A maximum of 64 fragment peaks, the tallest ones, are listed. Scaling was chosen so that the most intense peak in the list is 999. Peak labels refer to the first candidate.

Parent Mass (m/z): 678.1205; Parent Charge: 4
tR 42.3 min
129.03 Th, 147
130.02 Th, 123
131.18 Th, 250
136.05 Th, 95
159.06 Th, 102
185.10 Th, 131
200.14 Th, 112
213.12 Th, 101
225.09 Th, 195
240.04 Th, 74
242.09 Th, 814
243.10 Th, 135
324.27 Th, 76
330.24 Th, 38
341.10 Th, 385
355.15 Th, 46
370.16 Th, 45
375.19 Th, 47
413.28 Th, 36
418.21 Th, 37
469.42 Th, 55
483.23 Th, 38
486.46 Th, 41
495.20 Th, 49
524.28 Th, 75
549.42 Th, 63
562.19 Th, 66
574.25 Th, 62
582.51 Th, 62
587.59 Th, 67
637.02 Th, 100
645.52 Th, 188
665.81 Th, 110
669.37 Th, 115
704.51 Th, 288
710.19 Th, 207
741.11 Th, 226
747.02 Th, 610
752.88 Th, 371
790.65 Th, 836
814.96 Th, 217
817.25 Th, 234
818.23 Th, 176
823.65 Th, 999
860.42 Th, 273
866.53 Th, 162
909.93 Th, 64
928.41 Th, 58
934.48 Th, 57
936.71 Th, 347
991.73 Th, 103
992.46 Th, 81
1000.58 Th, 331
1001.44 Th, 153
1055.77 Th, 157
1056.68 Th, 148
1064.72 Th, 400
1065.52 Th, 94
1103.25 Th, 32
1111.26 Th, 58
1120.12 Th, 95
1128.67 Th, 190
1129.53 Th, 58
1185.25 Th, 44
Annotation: y3 375.19, y7 817.25, y11++ 637.02, y14++ 814.96, y16++ 936.71, y17++ 1000.58, y18++ 1064.72, y19++ 1128.67, y19+++ 752.88, y20++ 1185.25, y20+++ 790.65, y21+++ 823.65, b2 242.09, b3 341.10, b8-H2O 934.48, b6 or y18+++ 710.19
Suggested sequence: IQVLQQQNEDLKARIDQNTVVTR
ID confidence: 99%
Elemental formula: C114H197N37O39
Calculated mass: 2708.4569 Da
Matched intensity: 50%
Backbone bonds with an ion: 10 of 22
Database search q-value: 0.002
Protein: Microtubule-associated tumor suppressor candidate 2 homolog (Mtus2, Q3UHD3)
Protein's organism: Mus musculus
Precursor neutral mass: 2708.453 Da

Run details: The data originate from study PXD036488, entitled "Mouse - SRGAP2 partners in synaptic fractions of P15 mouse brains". Organism(s): Mus musculus. Sample conditions: strain: Swiss; material: brain synaptic membrane fraction; time: postnatal day 15; extract: co-immunoprecipitation, on-bead tryptic digest. Proteins were subjected to digestion with trypsin. These are HCD spectra acquired on Orbitrap Fusion. Fragment tolerance: 0.5 m/z.